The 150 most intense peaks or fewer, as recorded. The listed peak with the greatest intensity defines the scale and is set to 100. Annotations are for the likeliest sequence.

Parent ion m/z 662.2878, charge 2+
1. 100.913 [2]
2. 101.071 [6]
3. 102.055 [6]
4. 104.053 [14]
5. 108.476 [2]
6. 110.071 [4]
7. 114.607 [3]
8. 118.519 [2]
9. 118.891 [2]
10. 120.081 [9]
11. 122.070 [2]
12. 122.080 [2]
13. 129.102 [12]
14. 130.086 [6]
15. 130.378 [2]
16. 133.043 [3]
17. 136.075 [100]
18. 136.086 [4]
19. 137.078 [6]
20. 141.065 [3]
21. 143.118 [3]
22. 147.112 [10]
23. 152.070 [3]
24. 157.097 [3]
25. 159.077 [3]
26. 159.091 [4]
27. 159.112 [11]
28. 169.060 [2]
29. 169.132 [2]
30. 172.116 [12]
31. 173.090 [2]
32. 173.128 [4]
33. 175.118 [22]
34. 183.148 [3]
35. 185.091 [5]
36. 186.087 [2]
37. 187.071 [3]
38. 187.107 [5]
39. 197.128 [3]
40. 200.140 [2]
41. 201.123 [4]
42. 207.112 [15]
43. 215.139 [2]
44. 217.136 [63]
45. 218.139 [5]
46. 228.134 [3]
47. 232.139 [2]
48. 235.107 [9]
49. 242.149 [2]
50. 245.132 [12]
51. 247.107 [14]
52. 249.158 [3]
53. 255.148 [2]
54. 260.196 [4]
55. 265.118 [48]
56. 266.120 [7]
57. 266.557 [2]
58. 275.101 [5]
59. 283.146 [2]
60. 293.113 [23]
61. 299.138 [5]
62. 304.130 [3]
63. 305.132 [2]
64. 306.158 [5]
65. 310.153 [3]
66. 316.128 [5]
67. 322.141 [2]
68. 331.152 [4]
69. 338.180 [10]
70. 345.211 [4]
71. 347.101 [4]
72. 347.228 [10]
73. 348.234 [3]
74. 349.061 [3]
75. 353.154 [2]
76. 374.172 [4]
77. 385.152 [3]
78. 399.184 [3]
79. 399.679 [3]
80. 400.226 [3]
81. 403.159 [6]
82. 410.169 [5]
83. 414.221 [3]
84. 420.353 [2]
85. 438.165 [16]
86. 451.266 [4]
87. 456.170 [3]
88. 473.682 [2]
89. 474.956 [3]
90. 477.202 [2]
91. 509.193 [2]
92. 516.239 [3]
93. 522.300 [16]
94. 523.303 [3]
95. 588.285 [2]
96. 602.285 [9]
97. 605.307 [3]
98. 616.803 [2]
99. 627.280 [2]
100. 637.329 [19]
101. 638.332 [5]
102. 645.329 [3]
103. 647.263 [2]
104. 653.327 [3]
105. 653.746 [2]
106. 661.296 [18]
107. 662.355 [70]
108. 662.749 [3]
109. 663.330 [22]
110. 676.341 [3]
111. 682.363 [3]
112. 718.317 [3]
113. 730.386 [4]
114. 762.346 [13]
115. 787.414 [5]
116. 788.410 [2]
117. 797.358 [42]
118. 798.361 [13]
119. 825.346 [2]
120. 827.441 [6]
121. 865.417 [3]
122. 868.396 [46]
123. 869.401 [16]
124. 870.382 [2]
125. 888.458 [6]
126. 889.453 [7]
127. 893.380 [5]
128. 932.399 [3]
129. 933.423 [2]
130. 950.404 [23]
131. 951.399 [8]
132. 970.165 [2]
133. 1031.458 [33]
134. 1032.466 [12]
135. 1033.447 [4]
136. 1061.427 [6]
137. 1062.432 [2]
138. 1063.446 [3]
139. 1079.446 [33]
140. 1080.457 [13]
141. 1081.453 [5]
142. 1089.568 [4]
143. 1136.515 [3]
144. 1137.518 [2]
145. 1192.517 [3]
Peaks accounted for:
- 136.075: imm Y
- 265.118: a2
- 868.396: y7
- 797.358: y6
- 1031.458: y8
- 293.113: b2
- 175.118: y1
- 637.329: y5
- 869.401: y7 13C
- 522.300: y4
- 438.165: b3-H2O
- 207.112: internal-YA-CO
- 798.361: y6 13C
- 1032.466: y8 13C
- 338.180: y2
- 235.107: internal-YA
- 266.120: a2 13C
- 137.078: imm Y 13C
- 102.055: a1
- 275.101: b2-H2O
- 638.332: y5 13C
- 451.266: y3
- 347.101: internal-AC[Carbamidomethyl]D
- 399.184: y6²⁺
- 133.043: imm C(cam)
- 456.170: b3
- 187.071: internal-DA
- 516.239: y8²⁺
- 523.303: y4 13C
- 159.077: internal-DA-CO
Call: EYYAC[Carbamidomethyl]DALYR
Confidence in the match: secure
Chemical formula: C59H82N14O19S
Monoisotopic mass: 1322.5601 Da
Error: +0.7 ppm
Intensity explained: 42%
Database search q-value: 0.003
Measured neutral mass: 1322.561 Da
Order taken from the database: E1-Y2

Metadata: Species: Marchantia polymorpha. Sample details: run type: fraction series; material: thallus with rhizoids; pooled conditions: Tak-1, Tak-2, Mpfer-1, Mpmri-1; extract: strong cation exchange fractionation; fraction: SCX fraction 6. Proteins were cut into peptides with trypsin. Setup: Q Exactive Plus, HCD.